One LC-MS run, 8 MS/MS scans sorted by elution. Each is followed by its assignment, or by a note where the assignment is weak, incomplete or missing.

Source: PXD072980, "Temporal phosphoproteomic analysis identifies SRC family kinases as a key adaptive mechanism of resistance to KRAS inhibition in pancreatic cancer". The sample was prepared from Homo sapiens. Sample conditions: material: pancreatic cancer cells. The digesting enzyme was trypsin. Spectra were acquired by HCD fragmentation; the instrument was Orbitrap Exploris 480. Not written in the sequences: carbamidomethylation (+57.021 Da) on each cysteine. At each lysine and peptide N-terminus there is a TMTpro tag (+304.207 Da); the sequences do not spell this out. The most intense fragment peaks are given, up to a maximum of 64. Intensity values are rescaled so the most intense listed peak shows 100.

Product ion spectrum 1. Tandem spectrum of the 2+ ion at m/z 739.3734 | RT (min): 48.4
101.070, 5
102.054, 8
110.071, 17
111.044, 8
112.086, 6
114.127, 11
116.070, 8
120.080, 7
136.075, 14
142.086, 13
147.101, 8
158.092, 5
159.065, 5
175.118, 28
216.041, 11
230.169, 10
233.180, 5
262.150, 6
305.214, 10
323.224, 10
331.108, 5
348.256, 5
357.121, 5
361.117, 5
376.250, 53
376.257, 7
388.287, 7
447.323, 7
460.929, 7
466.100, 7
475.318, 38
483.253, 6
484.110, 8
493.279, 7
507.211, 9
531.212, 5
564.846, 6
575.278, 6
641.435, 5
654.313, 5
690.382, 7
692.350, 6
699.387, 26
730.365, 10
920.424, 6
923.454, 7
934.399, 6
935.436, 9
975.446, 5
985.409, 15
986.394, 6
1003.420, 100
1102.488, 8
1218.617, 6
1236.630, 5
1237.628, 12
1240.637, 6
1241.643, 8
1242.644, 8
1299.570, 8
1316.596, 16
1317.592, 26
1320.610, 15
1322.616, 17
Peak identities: 112.086: imm(R-NH3); 158.092: y1-NH3; 175.118: y1; 262.150: y2; 305.214: cleaved tag; 348.256: a1; 376.250: b1; 447.323: a2; 475.318: b2; 690.382: parent-H3PO4++; 730.365: parent-H2O++; 985.409: y9-H2O; 986.394: y9-NH3; 1003.420: y9; 1102.488: y10
Match: AVVT(+79.97)AATMSSR - 55%; else AVVTAAT(+79.97)MSSR - 20%; else AVVTAATMS(+79.97)SR - 10%
The peaks do not settle the modification site.
Protein's organism: Homo sapiens

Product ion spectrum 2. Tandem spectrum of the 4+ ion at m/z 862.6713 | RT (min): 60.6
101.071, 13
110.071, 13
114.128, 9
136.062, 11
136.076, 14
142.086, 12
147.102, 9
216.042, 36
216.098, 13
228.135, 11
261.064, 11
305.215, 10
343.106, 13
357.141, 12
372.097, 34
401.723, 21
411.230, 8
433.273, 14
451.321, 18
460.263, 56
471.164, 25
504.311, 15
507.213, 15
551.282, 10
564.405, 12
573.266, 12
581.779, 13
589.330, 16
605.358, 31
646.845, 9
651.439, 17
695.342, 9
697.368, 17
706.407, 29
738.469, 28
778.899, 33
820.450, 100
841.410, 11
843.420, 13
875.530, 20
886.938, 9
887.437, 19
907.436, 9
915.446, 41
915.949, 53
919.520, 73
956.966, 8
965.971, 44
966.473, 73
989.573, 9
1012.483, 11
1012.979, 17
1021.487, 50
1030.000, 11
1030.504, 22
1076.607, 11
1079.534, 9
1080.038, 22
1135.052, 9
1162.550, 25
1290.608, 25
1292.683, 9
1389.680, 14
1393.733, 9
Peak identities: 101.071: imm(Q); 110.071: imm(H); 136.076: imm(Y); 216.042: imm(Y(ph)); 216.098: internal-TN; 228.135: internal-QV; 305.215: cleaved tag; 343.106: internal-VY(+79.97); 372.097: internal-Y(+79.97)Q; 433.273: b1; 451.321: y1; 471.164: internal-VY(+79.97)Q; 504.311: b2; 564.405: y2; 589.330: y8++; 605.358: b3; 646.845: y9++; 651.439: y3; 697.368: y10++; 706.407: b4; 738.469: y4; 778.899: y11++; 820.450: b5; 843.420: y12++; 875.530: y5; 886.938: y13++; 887.437: y13++ M+1; 915.446: y14++; 915.949: y14++ M+1; 919.520: b6; 956.966: y15-H2O++; 965.971: y15++; 966.473: y15++ M+1; 989.573: y6; 1021.487: y16-NH3++; 1030.000: y16++; 1030.504: y16++ M+1; 1076.607: y7; 1079.534: y17++; 1080.038: y17++ M+1; 1135.052: y18-NH3++; 1162.550: b7; 1290.608: b8; 1292.683: y9; 1389.680: b9; 1393.733: y10
Match: QATTNVY(+79.97)QVQTGSEYTDTSNHSSLK - 99%
Mods: phosphorylation on Y7
Theoretical neutral mass: 3446.6488 Da
Share of listed intensity explained: 81%
Cleavages seen: 24 of 24
Protein's organism: Homo sapiens

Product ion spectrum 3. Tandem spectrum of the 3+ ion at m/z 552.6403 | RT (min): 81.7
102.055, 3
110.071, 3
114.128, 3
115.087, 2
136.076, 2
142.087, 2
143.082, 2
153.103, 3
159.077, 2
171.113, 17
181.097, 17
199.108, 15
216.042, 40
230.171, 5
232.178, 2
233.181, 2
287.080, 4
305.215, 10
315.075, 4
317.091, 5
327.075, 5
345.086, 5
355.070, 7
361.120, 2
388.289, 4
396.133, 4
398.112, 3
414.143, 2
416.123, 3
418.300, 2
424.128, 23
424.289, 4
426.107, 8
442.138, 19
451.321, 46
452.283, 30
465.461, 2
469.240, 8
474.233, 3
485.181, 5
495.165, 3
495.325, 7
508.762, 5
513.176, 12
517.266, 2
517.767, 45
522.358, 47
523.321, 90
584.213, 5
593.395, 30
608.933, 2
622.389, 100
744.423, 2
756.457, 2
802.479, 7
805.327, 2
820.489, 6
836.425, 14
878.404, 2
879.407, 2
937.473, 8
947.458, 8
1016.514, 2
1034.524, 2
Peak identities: 115.087: internal-AA-CO; 136.076: imm(Y); 143.082: internal-AA; 171.113: internal-AV; 181.097: internal-PT-H2O; 199.108: internal-PT; 216.042: imm(Y(ph)); 287.080: internal-Y(+79.97)A-CO; 305.215: cleaved tag; 315.075: internal-Y(+79.97)A; 317.091: internal-TY(+79.97)-CO; 327.075: internal-TY(+79.97)-H2O; 345.086: internal-TY(+79.97); 398.112: internal-TY(+79.97)A-H2O; 416.123: internal-TY(+79.97)A; 424.128: internal-PTY(+79.97)-H2O; 424.289: a1; 442.138: internal-PTY(+79.97); 451.321: y1; 452.283: b1; 469.240: y5++; 495.325: a2; 508.762: y6-H2O++; 513.176: internal-PTY(+79.97)A; 517.767: y6++; 522.358: y2; 523.321: b2; 584.213: internal-PTY(+79.97)AA; 593.395: y3; 622.389: b3; 802.479: b5-H2O; 820.489: b5; 836.425: y4; 937.473: y5; 1016.514: y6-H2O; 1034.524: y6
Match: FAVPTY(+79.97)AAK - 99%
Mods: phosphorylation on Y6
Theoretical neutral mass: 1654.8981 Da
Share of listed intensity explained: 88%
Cleavages seen: 8 of 8
Protein's organism: Homo sapiens

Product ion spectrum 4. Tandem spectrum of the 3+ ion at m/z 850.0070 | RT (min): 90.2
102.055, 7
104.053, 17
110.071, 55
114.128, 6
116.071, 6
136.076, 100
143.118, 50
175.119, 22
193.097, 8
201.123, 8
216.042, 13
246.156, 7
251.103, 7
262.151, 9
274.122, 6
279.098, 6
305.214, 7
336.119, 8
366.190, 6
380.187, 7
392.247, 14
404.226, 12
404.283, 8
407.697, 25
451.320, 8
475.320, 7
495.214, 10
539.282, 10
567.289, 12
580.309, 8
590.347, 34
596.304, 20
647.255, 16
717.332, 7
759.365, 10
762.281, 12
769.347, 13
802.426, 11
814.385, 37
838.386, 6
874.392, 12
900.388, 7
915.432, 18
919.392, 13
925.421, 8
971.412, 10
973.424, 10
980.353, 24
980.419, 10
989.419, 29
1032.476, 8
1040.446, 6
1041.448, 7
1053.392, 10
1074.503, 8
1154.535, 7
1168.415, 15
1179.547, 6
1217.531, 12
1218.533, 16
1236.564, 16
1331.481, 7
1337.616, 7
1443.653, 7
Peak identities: 104.053: imm(M); 136.076: imm(Y); 175.119: y1; 216.042: imm(Y(ph)); 246.156: y2; 305.214: cleaved tag; 336.119: internal-GYD; 392.247: b1; 404.226: y4; 539.282: b2; 596.304: b3; 647.255: y5; 759.365: b4; 762.281: y6; 874.392: b5; 925.421: b6-CH4SO; 971.412: b6-H2O; 980.353: y8; 989.419: b6; 1168.415: y10; 1217.531: b8; 1218.533: b8 M+1; 1331.481: y11
Match: SM(+15.99)GYDDLDYGMMSDY(+79.97)GTAR - 98%
Mods: oxidation on M2 and phosphorylation on Y15
Theoretical neutral mass: 2546.9966 Da
Share of listed intensity explained: 44%
Cleavages seen: 14 of 18
Protein's organism: Homo sapiens

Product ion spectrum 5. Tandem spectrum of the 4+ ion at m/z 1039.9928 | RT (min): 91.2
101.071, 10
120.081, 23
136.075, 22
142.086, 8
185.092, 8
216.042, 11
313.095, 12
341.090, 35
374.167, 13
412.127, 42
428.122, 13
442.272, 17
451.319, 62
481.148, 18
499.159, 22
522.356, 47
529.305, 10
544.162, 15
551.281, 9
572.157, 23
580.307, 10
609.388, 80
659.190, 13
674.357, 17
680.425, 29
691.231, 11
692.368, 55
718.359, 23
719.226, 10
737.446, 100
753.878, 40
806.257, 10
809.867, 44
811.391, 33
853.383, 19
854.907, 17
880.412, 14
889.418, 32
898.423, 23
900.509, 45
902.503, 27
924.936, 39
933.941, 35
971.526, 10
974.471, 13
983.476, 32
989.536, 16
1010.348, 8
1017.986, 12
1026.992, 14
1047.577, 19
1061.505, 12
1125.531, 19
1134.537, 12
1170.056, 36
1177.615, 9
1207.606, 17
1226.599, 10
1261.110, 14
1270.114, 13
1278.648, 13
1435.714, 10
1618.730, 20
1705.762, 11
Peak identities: 101.071: imm(Q); 120.081: imm(F); 136.075: imm(Y); 185.092: internal-SP; 216.042: imm(Y(ph)); 313.095: internal-PY(+79.97)-CO; 341.090: internal-PY(+79.97); 374.167: internal-SSQA; 412.127: internal-PY(+79.97)A; 428.122: internal-SPY(+79.97); 442.272: b1; 451.319: y1; 499.159: internal-SPY(+79.97)A; 522.356: y2; 529.305: b2; 572.157: internal-PY(+79.97)AC; 580.307: b8-H2O++; 609.388: y3; 674.357: b3-H2O; 680.425: y4; 692.368: b3; 718.359: b11++; 719.226: internal-PY(+79.97)ACF; 737.446: y5; 753.878: b12++; 809.867: y11++; 811.391: b13++; 853.383: y12++; 854.907: b14++; 889.418: b15-H2O++; 898.423: b15++; 900.509: y6; 902.503: b5; 924.936: b16-H2O++; 933.941: b16++; 971.526: b6-H2O; 974.471: b17-H2O++; 983.476: b17++; 989.536: b6; 1017.986: b18-H2O++; 1026.992: b18++; 1047.577: y7; 1061.505: b19-H2O++; 1125.531: b20-H2O++; 1134.537: b20++; 1170.056: b21++; 1177.615: b8; 1207.606: y8; 1226.599: b22++; 1261.110: b23-H2O++; 1270.114: b23++; 1278.648: y9; 1435.714: b11; 1618.730: y11; 1705.762: y12
Match: HSYPLSSTSGNADSSAVSSQAISPY(+79.97)ACFYGASAK - 99%
Mods: phosphorylation on Y25
Theoretical neutral mass: 4155.9382 Da
Share of listed intensity explained: 93%
Cleavages seen: 27 of 33
Protein's organism: Homo sapiens

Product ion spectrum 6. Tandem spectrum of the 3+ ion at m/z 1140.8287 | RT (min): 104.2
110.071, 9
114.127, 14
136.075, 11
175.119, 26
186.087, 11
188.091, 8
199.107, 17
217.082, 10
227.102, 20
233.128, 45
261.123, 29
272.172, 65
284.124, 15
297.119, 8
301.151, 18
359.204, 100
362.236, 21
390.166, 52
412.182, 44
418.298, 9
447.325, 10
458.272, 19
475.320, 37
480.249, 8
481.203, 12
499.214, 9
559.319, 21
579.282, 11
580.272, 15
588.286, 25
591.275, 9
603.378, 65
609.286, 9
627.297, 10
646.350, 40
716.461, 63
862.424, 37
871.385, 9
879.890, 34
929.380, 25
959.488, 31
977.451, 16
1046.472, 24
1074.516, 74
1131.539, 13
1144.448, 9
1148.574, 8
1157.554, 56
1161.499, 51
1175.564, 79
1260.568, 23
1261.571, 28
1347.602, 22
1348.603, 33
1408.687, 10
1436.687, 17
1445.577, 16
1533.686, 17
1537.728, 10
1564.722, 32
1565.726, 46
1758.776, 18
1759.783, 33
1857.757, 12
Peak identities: 136.075: imm(Y); 175.119: y1; 186.087: internal-GQ; 199.107: internal-TP; 217.082: internal-DT; 227.102: internal-EP; 233.128: internal-PY-CO; 261.123: internal-PY; 272.172: y2; 284.124: internal-PEG; 359.204: y3; 362.236: b1; 390.166: internal-PYE; 412.182: internal-PEGQ; 447.325: a2; 458.272: y4; 475.320: b2; 499.214: internal-PEGQS; 559.319: y5; 603.378: b3; 646.350: y6; 716.461: b4; 862.424: y8; 879.890: y17-H3PO4++; 959.488: b5; 977.451: y9; 1046.472: y10-H3PO4; 1074.516: b6; 1144.448: y10; 1157.554: b7-H2O; 1161.499: y11-H3PO4; 1175.564: b7; 1260.568: y12-H3PO4; 1261.571: y12-H3PO4 M+1; 1347.602: y13-H3PO4; 1348.603: y13-H3PO4 M+1; 1445.577: y13; 1564.722: b10; 1565.726: b10 M+1; 1758.776: y17-H3PO4; 1759.783: y17-H3PO4 M+1
Match: GIQLY(+79.97)DTPYEPEGQSVDS(+79.97)DSESTVSPR - 99%
Mods: phosphorylation on Y5 and phosphorylation on S18
Theoretical neutral mass: 3419.4656 Da
Share of listed intensity explained: 83%
Cleavages seen: 18 of 26
Protein's organism: Homo sapiens

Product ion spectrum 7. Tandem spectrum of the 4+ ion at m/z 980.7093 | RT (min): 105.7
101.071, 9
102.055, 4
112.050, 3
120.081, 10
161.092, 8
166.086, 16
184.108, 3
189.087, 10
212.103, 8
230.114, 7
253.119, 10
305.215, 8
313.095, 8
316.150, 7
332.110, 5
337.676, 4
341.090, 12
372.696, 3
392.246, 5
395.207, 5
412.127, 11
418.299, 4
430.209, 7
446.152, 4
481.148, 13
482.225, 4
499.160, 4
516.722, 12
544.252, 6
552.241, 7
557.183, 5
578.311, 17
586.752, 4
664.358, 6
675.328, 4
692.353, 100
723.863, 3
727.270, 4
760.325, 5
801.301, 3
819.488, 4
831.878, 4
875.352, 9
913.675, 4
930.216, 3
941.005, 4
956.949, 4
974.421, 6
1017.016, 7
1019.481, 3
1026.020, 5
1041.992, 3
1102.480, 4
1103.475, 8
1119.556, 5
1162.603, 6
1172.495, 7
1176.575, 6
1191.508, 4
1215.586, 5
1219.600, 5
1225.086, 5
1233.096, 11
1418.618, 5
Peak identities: 101.071: imm(Q); 102.055: imm(E); 120.081: imm(F); 161.092: internal-TS-CO; 166.086: y1; 184.108: internal-NP-CO; 189.087: internal-TS; 212.103: internal-NP; 230.114: internal-QT; 253.119: y2; 305.215: cleaved tag; 313.095: internal-PY(+79.97)-CO; 316.150: internal-SID; 332.110: internal-TDD; 341.090: internal-PY(+79.97); 392.246: b1; 412.127: internal-PY(+79.97)A; 430.209: internal-PGFQ; 446.152: internal-NTDD; 482.225: y4; 499.160: internal-PY(+79.97)AS; 544.252: internal-PGFQN; 578.311: b3; 664.358: a4; 675.328: b4-NH3; 692.353: b4; 727.270: internal-PY(+79.97)ASID; 1017.016: b13-H2O++; 1026.020: b13++; 1103.475: b7; 1172.495: b8-H2O; 1233.096: b17++; 1418.618: b10
Match: SGENPY(+79.97)ASIDISKGENNPGFQNTDDVQTSF - 90%
Mods: phosphorylation on Y6
Theoretical neutral mass: 3918.8082 Da
Share of listed intensity explained: 69%
Cleavages seen: 10 of 29
Protein's organism: Homo sapiens

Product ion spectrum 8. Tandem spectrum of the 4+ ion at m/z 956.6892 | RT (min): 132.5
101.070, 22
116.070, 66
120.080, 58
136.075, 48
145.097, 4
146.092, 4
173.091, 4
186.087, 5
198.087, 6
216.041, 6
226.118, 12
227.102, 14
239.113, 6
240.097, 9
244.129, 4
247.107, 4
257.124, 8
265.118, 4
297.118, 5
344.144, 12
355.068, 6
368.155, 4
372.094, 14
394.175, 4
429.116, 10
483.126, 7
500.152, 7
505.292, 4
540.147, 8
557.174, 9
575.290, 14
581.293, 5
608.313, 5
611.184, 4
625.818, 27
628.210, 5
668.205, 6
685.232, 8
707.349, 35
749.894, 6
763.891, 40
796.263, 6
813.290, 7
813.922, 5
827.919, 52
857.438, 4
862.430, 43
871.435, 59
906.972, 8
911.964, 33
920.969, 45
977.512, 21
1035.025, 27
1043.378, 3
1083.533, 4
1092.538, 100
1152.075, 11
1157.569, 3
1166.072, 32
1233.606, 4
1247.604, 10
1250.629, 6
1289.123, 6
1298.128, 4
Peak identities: 101.070: imm(Q); 116.070: y1; 120.080: imm(F); 136.075: imm(Y); 145.097: internal-TA-CO; 173.091: internal-TA; 186.087: internal-GQ; 216.041: imm(Y(ph)); 226.118: y2-H2O; 227.102: y2-NH3; 244.129: y2; 247.107: internal-YT-H2O; 257.124: internal-QQ; 265.118: internal-YT; 344.144: internal-LDD; 372.094: internal-QY(+79.97); 429.116: internal-GQY(+79.97); 500.152: internal-QY(+79.97)Q; 505.292: b2; 557.174: internal-GQY(+79.97)Q; 625.818: b8++; 628.210: internal-QY(+79.97)QQ; 707.349: b9++; 763.891: b10++; 827.919: b11++; 862.430: b12-H2O++; 871.435: b12++; 911.964: b13-H2O++; 920.969: b13++; 977.512: b14++; 1035.025: b15++; 1083.533: b16-H2O++; 1092.538: b16++; 1157.569: b17-NH3++; 1166.072: b17++; 1233.606: b8-NH3; 1247.604: b18++; 1250.629: b8; 1289.123: b19-H2O++; 1298.128: b19++
Match: AEERPTFDYLQSVLDDFYTATEGQY(+79.97)QQQP - 95%
Mods: phosphorylation on Y25
Theoretical neutral mass: 3822.7263 Da
Share of listed intensity explained: 85%
Cleavages seen: 15 of 28
Protein's organism: Homo sapiens